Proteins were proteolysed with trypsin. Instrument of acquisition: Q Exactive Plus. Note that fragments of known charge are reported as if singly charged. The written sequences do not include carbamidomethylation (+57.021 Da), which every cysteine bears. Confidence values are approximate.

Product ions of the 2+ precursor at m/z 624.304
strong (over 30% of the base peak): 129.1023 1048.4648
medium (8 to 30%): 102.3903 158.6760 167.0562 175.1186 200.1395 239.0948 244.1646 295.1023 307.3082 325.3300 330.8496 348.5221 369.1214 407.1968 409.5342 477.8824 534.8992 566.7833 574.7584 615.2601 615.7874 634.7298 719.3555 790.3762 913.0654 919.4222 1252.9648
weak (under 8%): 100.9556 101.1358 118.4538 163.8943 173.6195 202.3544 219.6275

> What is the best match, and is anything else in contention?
{"AKEEAEWQTR": "99%"}

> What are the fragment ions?
175.1186 is y1 | 200.1395 is b2 | 615.7874 is prec-NH3++ | 719.3555 is y5 | 790.3762 is y6 | 919.4222 is y7 | 1048.4648 is y8

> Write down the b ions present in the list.
b2.

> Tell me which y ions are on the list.
y1, y5, y6, y7 and y8.